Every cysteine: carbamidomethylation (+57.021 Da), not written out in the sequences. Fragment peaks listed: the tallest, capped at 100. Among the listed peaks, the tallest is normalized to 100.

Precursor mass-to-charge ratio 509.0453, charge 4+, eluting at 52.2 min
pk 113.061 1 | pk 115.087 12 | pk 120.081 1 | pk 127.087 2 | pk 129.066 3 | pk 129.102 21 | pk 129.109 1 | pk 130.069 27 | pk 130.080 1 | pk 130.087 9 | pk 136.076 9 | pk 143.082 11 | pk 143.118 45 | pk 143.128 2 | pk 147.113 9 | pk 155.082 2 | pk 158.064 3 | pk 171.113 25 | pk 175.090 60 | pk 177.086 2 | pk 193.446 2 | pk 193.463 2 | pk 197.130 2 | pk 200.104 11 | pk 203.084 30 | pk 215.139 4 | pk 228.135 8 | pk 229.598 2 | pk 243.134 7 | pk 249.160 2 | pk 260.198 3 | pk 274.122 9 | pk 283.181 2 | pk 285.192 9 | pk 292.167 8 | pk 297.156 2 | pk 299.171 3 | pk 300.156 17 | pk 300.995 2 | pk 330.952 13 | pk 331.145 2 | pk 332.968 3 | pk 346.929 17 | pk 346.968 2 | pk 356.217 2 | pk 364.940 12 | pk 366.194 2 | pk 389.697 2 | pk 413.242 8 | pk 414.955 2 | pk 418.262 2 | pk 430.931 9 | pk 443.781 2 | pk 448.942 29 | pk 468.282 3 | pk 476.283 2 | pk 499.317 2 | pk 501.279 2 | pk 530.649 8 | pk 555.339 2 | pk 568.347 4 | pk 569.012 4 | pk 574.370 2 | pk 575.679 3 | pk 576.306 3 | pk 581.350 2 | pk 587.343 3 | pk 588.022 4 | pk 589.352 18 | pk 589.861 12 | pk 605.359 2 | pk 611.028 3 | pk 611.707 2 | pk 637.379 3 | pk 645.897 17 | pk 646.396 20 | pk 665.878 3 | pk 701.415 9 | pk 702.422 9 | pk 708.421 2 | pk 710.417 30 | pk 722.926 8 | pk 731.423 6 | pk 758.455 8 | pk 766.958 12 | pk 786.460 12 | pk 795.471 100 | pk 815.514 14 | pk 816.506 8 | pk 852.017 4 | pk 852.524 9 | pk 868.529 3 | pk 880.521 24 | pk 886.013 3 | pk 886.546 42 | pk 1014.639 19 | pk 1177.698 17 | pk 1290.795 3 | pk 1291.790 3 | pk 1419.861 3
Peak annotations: 795.471 (y14++) | 175.090 (a2+) | 143.118 (internal GI-CO) | 886.546 (y8+) | 203.084 (b2+) | 710.417 (y12++) | 171.113 (internal GI) | 880.521 (y16++) | 129.102 (y1-H2O+) | 646.396 (y11++ 13C) | 1014.639 (y9+) | 589.352 (y10++) | 300.156 (internal GLE) | 645.897 (y11++) | 1177.698 (y10+) | 815.514 (y7+) | 766.958 (y13++) | 115.087 (internal AA-CO) | 786.460 (y14-H2O++) | 200.104 (internal AAG) | 143.082 (internal AA) | 147.113 (y1+) | 130.087 (y1-NH3+) | 702.422 (y6+) | 274.122 (b3+) | 701.415 (y12-H2O++) | 136.076 (imm Y) | 430.931 (y11+++) | 292.167 (internal YK) | 530.649 (y14+++) | 758.455 (y13-NH3++) | 228.135 (internal GIG) | 243.134 (internal LE) | 215.139 (internal TI) | 568.347 (y15+++) | 852.017 (y15++) | 868.529 (y8-H2O+) | 1291.790 (y11+ 13C) | 1290.795 (y11+) | 611.028 (y17+++) | 637.379 (y11-NH3++) | 129.066 (internal AG) | 299.171 (internal AGIG) | 260.198 (y2+) | 587.343 (y16+++) | 574.370 (y5+) | 356.217 (internal LEL) | 418.262 (y4+) | 331.145 (b4+) | 476.283 (y18++++) | 443.781 (y8++) | 499.317 (y9-NH3++) | 197.130 (internal TI-H2O)
Interpretation: MAAGIGLELYKAIQRGTIK
Conf.: near certain, 99%
PTMs: none
Chemical formula: C91H157N25O25S
Theoretical neutral mass: 2032.1503 Da
Precursor error: +0.9 ppm
Bonds covered: 17 of 18
Protein: Retinoid-inducible serine carboxypeptidase (SCPEP1, Q9HB40)
Position in protein: 172-190
Protein's organism: Homo sapiens
Order not fixed by the main ion series: G16-T17

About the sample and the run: The sample was obtained from Homo sapiens. Cleavage enzyme: trypsin. The method of fragmentation was HCD.